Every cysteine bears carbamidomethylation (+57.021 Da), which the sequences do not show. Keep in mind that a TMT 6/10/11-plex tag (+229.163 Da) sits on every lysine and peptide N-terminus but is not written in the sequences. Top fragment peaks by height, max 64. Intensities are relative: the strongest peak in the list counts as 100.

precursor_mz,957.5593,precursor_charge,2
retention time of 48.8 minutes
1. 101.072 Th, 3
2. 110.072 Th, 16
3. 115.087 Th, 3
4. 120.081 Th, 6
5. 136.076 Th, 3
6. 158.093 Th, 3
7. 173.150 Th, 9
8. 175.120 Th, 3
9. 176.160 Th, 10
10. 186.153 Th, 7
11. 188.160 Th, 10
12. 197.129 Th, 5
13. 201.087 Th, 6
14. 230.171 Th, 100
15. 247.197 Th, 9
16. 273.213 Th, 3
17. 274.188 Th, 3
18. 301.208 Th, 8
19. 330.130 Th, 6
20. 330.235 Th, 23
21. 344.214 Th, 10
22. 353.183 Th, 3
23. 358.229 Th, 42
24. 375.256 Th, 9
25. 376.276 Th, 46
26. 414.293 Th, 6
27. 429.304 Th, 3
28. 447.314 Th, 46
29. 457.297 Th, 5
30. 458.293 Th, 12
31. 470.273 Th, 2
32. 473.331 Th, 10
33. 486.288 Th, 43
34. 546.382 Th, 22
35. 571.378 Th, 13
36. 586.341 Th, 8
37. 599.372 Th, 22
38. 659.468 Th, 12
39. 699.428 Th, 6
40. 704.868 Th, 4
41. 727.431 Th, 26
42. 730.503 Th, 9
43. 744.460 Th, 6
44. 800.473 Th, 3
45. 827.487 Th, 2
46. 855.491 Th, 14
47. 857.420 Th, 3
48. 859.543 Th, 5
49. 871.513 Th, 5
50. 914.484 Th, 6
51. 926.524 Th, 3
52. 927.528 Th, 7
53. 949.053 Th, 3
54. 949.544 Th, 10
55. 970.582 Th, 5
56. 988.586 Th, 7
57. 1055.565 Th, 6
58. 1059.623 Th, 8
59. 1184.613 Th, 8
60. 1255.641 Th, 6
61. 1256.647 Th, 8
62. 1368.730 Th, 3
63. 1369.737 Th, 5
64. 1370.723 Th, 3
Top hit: QQLQQAEEALVAK
Est. probability: 0.99
Competing matches: -
Modified residues: only the fixed ones; Molecular formula: C78[13C]8H146N20[15N]2O26; Calculated monoisotopic mass: 1913.0988 Da; Intensity explained: 71%; Bonds covered: 12 of 12; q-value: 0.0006; Protein: NF-kappa-B essential modulator (Ikbkg, O88522); Protein positions: 258-270
Peak annotations:
y1: 376.276
y2: 447.314
y3: 546.382
y4: 659.468
y5: 730.503
y6: 859.543
y7: 988.586
y8: 1059.623
b1: 358.229
b2: 486.288
b3: 599.372
b4: 727.431
b5: 855.491
b6: 926.524
b7: 1055.565
b8: 1184.613
b9: 1255.641
b10: 1368.730
y2-H2O: 429.304
y7-H2O: 970.582
a1: 330.235
a2: 458.293
a3: 571.378
p-NH3++: 949.053
int AE: 201.087
int AEE: 330.130
immonium Q: 101.072
cleaved tag: 230.171
b9 13C: 1256.647
b10 13C: 1369.737

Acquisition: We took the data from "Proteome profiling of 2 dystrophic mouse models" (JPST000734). Source species: Mus musculus. Sample details: strain: C57BL/6 background; material: tibialis anterior muscle; health: mixed: healthy and Duchenne muscular dystrophy models; time: 80 weeks of age; multiplexed genotypes: wild type, mdx, mdx52 (3 mice each); fraction: IEF fraction 56. Cleaved with trypsin. Precursors were fragmented using HCD; instrument: Q Exactive.